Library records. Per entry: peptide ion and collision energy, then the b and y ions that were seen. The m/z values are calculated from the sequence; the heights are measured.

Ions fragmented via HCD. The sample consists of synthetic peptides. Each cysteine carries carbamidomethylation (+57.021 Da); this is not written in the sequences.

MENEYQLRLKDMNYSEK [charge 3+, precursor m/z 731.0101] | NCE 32
147.113 -- 15 <y1>
261.090 -- 45 <b2>
276.155 -- 8 <y2>
363.187 -- 20 <y3>
375.133 -- 11 <b3>
504.176 -- 5 <b4>
507.732 -- 1 <y8++>
526.251 -- 10 <y4>
564.274 -- 1 <y9++>
640.294 -- 8 <y5>
642.324 -- 6 <y10++>
667.239 -- 1 <b5>
698.866 -- 11 <y11++>
710.848 -- 2 <b11++>
762.896 -- 18 <y12++>
771.334 -- 24 <y6>
776.368 -- 1 <b12++>
844.427 -- 46 <y13++>
886.361 -- 14 <y7>
908.949 -- 26 <y14++>
914.921 -- 1 <b14++>
958.438 -- 7 <b15++>
965.970 -- 100 <y15++>
1014.456 -- 5 <y8>
1022.959 -- 5 <b16++>
1030.491 -- 52 <y16++>
1064.483 -- 2 <b8>
1127.540 -- 4 <y9>
1177.567 -- 2 <b9>
1283.641 -- 1 <y10>

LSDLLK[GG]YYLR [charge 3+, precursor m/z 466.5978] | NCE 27
175.119 -- 14 <y1>
201.123 -- 24 <b2>
288.203 -- 25 <y2>
316.150 -- 33 <b3>
428.737 -- 26 <y5++>
429.234 -- 30 <b4>
451.266 -- 44 <y3>
485.279 -- 19 <y6++>
541.821 -- 13 <y7++>
542.318 -- 16 <b5>
599.335 -- 7 <y8++>
614.330 -- 100 <y4>
642.851 -- 22 <y9++>
856.468 -- 32 <y5>
969.552 -- 10 <y6>

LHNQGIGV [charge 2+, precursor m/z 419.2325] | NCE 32
118.086 -- 54 <y1>
175.108 -- 100 <y2>
247.130 -- 3 <b4++>
251.150 -- 40 <b2>
275.640 -- 5 <b5++>
288.192 -- 1 <y3>
365.193 -- 18 <b3>
493.252 -- 9 <b4>
550.273 -- 75 <b5>
663.357 -- 22 <b6>
720.379 -- 11 <b7>

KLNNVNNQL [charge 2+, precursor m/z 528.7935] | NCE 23
132.102 -- 19 <y1>
242.186 -- 12 <b2>
260.160 -- 20 <y2>
285.174 -- 4 <b5++>
342.195 -- 7 <b6++>
356.229 -- 18 <b3>
374.203 -- 12 <y3>
399.217 -- 89 <b7++>
463.246 -- 100 <b8++>
470.272 -- 23 <b4>
488.246 -- 21 <y4>
569.341 -- 83 <b5>
587.315 -- 5 <y5>
683.383 -- 60 <b6>
701.358 -- 3 <y6>
797.426 -- 46 <b7>
815.401 -- 4 <y7>
925.485 -- 42 <b8>

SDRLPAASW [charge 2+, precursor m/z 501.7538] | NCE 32
205.097 -- 85 <y1>
285.156 -- 2 <b5++>
292.129 -- 69 <y2>
320.674 -- 4 <b6++>
356.193 -- 3 <b7++>
359.167 -- 18 <b3>
363.166 -- 2 <y3>
399.709 -- 4 <b8++>
472.251 -- 18 <b4>
531.256 -- 4 <y5>
569.304 -- 3 <b5>
640.341 -- 42 <b6>
711.378 -- 100 <b7>
798.410 -- 90 <b8>
800.441 -- 2 <y7>

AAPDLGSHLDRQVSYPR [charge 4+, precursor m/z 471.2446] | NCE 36
143.081 -- 18 <b2>
175.119 -- 11 <y1>
240.134 -- 1 <b3>
272.172 -- 13 <y2>
424.227 -- 17 <y10+++>
435.235 -- 7 <y3>
453.251 -- 29 <y7++>
454.237 -- 2 <b13+++>
472.244 -- 18 <y12+++>
509.939 -- 17 <y13+++>
510.765 -- 24 <y8++>
522.267 -- 21 <y4>
548.281 -- 13 <y14+++>
567.307 -- 55 <y9++>
580.632 -- 4 <y15+++>
621.336 -- 10 <y5>
635.836 -- 22 <y10++>
679.352 -- 17 <y11++>
707.863 -- 100 <y12++>
749.394 -- 9 <y6>
764.405 -- 41 <y13++>
821.918 -- 44 <y14++>
905.495 -- 3 <y7>

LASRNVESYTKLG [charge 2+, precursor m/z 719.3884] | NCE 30
185.128 -- 5 <b2>
189.123 -- 7 <y2>
317.218 -- 24 <y3>
418.266 -- 8 <y4>
510.759 -- 3 <b9++>
542.305 -- 3 <b5>
561.283 -- 12 <b10++>
625.330 -- 15 <b11++>
641.373 -- 7 <b6>
681.872 -- 100 <b12++>
770.416 -- 31 <b7>
857.448 -- 22 <b8>
1020.511 -- 49 <b9>
1121.559 -- 84 <b10>
1249.654 -- 14 <b11>

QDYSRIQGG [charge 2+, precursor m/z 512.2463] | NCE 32
133.061 -- 34 <y2>
244.093 -- 37 <b2>
261.119 -- 8 <y3>
382.190 -- 7 <b6++>
407.156 -- 7 <b3>
530.305 -- 22 <y5>
617.337 -- 70 <y6>
650.289 -- 9 <b5>
763.373 -- 29 <b6>
780.400 -- 100 <y7>
895.427 -- 44 <y8>

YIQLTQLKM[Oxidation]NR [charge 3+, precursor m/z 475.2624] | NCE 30
175.119 -- 25 <y1>
277.155 -- 25 <b2>
289.162 -- 9 <y2>
405.213 -- 5 <b3>
436.197 -- 20 <y3>
453.745 -- 55 <y7++>
510.287 -- 55 <y8++>
564.292 -- 34 <y4>
574.316 -- 100 <y9++>
630.858 -- 44 <y10++>
677.376 -- 27 <y5>
805.435 -- 23 <y6>
906.483 -- 42 <y7>
1019.567 -- 12 <y8>

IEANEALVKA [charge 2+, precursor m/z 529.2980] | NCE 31
218.150 -- 40 <y2>
243.134 -- 73 <b2>
314.171 -- 12 <b3>
317.218 -- 16 <y3>
428.214 -- 14 <b4>
430.302 -- 12 <y4>
501.340 -- 15 <y5>
557.257 -- 2 <b5>
628.294 -- 14 <b6>
630.382 -- 10 <y6>
741.378 -- 2 <b7>
744.425 -- 19 <y7>
815.462 -- 100 <y8>
840.446 -- 1 <b8>
944.505 -- 55 <y9>